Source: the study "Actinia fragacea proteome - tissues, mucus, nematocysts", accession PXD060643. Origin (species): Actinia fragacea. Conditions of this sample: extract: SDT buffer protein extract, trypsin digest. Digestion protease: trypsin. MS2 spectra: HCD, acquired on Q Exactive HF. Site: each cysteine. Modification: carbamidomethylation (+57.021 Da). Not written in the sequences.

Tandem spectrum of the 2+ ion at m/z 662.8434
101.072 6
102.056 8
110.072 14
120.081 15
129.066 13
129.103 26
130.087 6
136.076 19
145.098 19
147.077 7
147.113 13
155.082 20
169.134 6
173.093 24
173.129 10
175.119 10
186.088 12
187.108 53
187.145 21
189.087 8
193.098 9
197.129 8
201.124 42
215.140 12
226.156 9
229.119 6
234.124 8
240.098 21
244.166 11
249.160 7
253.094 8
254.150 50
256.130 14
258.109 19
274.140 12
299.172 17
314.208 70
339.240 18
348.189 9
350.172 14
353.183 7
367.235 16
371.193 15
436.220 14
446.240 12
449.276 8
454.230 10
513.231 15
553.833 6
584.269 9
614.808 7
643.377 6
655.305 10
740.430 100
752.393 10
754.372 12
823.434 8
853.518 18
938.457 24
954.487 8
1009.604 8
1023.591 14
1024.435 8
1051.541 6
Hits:
- TATIDAGFSLSNK | 99%
Modified residues: none; Elemental formula: C57H93N15O21; Precursor error: +3.9 ppm; Matched intensity: 20%; Cleavages seen: 7 of 12; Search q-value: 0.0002; Protein: Calpain-B-like isoform X1 (LOC116292719, A0A6P8HTG6); Position in protein: 601-613; Residues whose order the peaks leave open: T1-A2, G7-L10, S11-N12
Assignments:
ion	m/z
Imm-F	120.081
y_1-H2O	129.103
y_1-NH3	130.087
a_2	145.098
y_1	147.113
b_2-H2O	155.082
b_2	173.093
b_3-H2O	256.130
b_3	274.140
y_3	348.189
y_7	752.393
y_8	823.434
y_9	938.457
y_10	1051.541